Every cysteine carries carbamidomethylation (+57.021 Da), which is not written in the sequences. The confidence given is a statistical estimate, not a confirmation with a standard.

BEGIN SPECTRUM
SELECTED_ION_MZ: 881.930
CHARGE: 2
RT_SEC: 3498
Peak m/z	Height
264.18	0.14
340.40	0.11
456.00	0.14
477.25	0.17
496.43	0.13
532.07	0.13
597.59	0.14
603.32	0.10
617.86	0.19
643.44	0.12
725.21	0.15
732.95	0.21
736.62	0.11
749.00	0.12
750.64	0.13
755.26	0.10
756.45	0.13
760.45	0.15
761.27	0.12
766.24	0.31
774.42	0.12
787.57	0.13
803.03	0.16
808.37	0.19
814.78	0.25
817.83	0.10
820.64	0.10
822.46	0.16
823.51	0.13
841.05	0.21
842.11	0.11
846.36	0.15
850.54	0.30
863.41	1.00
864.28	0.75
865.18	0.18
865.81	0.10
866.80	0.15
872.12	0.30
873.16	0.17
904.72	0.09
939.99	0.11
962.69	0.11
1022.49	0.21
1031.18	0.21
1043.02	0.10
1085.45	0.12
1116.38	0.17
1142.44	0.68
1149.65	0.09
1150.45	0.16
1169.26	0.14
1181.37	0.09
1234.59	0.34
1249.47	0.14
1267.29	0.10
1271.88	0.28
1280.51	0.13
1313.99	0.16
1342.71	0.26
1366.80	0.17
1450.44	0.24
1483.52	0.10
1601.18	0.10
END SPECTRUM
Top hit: TFATAEGTDILFDFSK, highly likely
PTMs: none | Elemental formula: C81H119N17O27 | Monoisotopic mass: 1761.8461 Da | Explained intensity: 15% | Bonds covered: 7 of 15 | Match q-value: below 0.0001 | Measured neutral mass: 1761.845 Da | Order not shown by the fragments: T1-T4, T8-I10, D13-K16
Annotation:
y4+	496.43
b6-H2O+	603.32
y5+	643.44
y6+	756.45
y9+	1085.45
y10+	1142.44
y11+	1271.88
y12+	1342.71

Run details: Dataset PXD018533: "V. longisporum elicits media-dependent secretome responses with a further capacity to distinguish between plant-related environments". The sample analysed here came from Verticillium longisporum. Supernatant proteins precipitated with TCA/acetone, separated by 12% SDS-PAGE, lanes cut into ten slices, in-gel trypsin digestion; C18 PepMap nano-LC with LTQ Velos Pro MS/MS; Proteome Discoverer Sequest/Mascot search, spectral counting. Sample details: strain: Vl43; material: culture supernatant (exoproteome); medium: simulated xylem medium; time: 4 days in test medium after 4 days pre-culture. Proteolysis: trypsin. The instrument was LTQ Orbitrap Velos, and the fragmentation method was CID. Expect fragment mass errors of up to 0.5 m/z.